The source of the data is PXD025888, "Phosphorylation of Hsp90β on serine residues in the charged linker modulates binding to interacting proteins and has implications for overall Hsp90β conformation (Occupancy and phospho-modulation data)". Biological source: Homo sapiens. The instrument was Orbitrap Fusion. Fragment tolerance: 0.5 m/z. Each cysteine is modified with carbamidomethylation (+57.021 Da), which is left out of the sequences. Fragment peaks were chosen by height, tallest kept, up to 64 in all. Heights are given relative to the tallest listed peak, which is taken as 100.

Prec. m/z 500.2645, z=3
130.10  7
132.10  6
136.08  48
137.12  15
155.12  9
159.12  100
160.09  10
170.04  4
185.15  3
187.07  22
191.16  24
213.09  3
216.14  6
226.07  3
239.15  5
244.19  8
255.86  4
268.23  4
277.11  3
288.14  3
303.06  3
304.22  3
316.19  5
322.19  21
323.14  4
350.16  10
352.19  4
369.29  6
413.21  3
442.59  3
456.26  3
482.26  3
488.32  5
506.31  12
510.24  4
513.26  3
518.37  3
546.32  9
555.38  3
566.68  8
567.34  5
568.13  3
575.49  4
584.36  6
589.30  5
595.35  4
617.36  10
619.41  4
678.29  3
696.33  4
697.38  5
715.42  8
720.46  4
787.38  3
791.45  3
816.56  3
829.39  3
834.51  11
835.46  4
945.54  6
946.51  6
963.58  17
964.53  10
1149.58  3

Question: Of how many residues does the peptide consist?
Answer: Its length is 12 residues.

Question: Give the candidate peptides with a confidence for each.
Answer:
1. SVYWENTLHTLK(+8.01) | high

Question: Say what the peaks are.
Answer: immonium Y at 136.08; y1 at 155.12; immonium W at 159.12; y3 2+ at 185.15; b2 at 187.07; y2 at 268.23; a3 or y8 3+ at 322.19; b3 at 350.16; y3 at 369.29; y8 2+ at 482.26; y4 at 506.31; y9 2+ at 575.49; y5 at 619.41; y6 at 720.46; y7 at 834.51; y7 iso1 at 835.46; y8-H2O at 945.54; y8 at 963.58; y8 iso1 at 964.53; y9 at 1149.58

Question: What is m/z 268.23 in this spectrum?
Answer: The m/z 268.23 peak is y2, meaning the last 2 residues (LK), charge 1+.

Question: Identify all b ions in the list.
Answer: b2 and b3.